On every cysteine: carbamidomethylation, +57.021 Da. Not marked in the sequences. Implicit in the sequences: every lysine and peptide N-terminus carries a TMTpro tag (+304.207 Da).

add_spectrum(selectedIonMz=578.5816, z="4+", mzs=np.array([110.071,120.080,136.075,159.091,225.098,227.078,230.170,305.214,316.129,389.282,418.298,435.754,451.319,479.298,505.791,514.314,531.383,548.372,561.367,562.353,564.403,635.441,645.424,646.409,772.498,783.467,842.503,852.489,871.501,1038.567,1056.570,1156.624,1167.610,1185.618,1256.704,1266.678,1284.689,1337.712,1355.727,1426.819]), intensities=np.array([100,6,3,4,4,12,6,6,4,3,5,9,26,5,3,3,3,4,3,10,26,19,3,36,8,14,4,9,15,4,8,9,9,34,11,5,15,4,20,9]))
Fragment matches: y1 at 451.319, y2 at 564.403, y3 at 635.441, y4 at 772.498, y7^2 at 514.314, b1 at 418.298, b2 at 531.383, b3 at 646.409, b4 at 783.467, b5^2 at 435.754, b6 at 1056.570, b7 at 1185.618, b8 at 1284.689, b9 at 1355.727, y5-NH3 at 842.503, b5-H2O at 852.489, b6-H2O at 1038.567, b7-H2O at 1167.610, b8-H2O at 1266.678, b9-H2O at 1337.712, internal HS at 225.098, internal WE at 316.129, H immonium at 110.071, W immonium at 159.091, tag ion at 305.214
Top hit: LLDHSWEVAPSHALK
Estimated confidence: almost certain
Also possible: none found
Explained intensity: 79%; Backbone bonds with an ion: 13 of 14; Neutral mass: 2310.297 Da; Order not fixed by the main ion series: P10-S11

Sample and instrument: The digest was prepared with trypsin. The instrument used was Orbitrap Exploris 480. Processing: isotope clusters collapsed and converted to charge 1; other peaks left as measured.